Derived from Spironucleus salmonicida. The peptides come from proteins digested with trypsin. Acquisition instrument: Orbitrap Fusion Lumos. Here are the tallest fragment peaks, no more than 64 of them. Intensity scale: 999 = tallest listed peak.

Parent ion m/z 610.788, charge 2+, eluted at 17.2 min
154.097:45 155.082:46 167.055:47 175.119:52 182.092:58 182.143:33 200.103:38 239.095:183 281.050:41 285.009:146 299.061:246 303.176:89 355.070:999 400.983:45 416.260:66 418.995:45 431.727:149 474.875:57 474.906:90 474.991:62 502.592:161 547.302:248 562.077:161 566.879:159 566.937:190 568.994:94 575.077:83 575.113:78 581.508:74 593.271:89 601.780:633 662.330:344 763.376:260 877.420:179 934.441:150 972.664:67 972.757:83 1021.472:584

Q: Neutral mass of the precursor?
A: Take the m/z, subtract 1.00728, multiply what remains by 2, and you get 1219.561 Da.

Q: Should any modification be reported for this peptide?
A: No modifications to list.

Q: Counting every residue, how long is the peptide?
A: 11 amino acid residues.

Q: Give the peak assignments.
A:
- y1 +R, 175.119
- y2 +Q, 303.176
- y3 +L, 416.260
- y4 +M, 547.302
- y5 +D, 662.330
- y6 +T, 763.376
- y7 +N, 877.420
- y8 +G, 934.441
- y9 +S, 1021.472
- b2 +QA, 200.103
- b2-H2O, 182.092
- prec-H2O++, 601.780

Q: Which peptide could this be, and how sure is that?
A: QASGNTDMLQR
Posterior probability: 99%

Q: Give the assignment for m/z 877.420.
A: Ion y7 is the peak at m/z 877.420: the last 7 residues (NTDMLQR), charge 1+.

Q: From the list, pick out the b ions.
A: b2.

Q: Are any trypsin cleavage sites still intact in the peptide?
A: Zero missed sites.

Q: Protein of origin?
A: Uncharacterized protein (SS50377_24740, A0A9P8RX48), residues 584 to 594 (shared; other genes: 1).